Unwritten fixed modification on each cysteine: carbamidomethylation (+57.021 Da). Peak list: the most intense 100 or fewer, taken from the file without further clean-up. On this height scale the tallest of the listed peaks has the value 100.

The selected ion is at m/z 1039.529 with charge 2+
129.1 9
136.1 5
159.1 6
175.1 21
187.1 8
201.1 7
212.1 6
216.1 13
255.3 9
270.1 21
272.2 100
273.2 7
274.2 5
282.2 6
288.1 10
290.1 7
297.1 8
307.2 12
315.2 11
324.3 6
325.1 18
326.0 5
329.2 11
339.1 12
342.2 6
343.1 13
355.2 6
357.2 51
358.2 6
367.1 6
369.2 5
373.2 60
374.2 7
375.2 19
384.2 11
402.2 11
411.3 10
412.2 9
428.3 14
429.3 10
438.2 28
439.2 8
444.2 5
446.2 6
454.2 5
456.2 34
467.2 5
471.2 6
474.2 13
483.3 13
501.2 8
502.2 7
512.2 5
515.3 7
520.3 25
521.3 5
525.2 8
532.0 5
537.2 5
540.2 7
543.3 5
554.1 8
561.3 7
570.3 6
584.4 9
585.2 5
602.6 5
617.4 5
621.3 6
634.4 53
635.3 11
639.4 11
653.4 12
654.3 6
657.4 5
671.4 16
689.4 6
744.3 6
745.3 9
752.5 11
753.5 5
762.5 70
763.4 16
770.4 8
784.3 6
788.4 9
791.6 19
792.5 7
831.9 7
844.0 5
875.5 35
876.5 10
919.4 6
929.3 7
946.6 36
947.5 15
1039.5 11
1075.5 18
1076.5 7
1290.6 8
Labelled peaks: y2 272.2, y3 373.2, y4 520.3, y5 634.4, y6 762.5, y7 875.5, y8 946.6, y9 1075.5, y11 1290.6, b3 288.1, b4 375.2, b5 474.2, b6 561.3, b7 689.4, b8 788.4, y2-NH3 255.3, y3-H2O 355.2, y5-NH3 617.4, y6-NH3 745.3, b3-H2O 270.1, b4-H2O 357.2, b5-H2O 456.2, b6-H2O 543.3, b7-H2O 671.4, b8-H2O 770.4, b2 or y1 175.1, y3 iso1 374.2, y4 iso1 521.3, y5 iso1 635.3, y6 iso1 763.4, y7 iso1 876.5, y8 iso1 947.5, y9 iso1 1076.5
Call: SSISVSQVSQEAIQNFTPR
Match confidence: firm, 99%
Modifications: none
Share of listed intensity explained: 57%
Bond coverage: 14 of 18
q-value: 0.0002
Observed mass: 2077.043 Da
Residues whose order the peaks leave open: S1-I3, S9-Q10, P18-R19

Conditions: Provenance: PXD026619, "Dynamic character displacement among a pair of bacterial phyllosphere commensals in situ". Species in the dataset: Rhizobium sp. Leaf68 and Sphingomonas sp. Leaf257. The proteins had been digested by trypsin. Instrument = Orbitrap Fusion; fragmentation = HCD. Expect fragment mass errors of up to 0.5 m/z.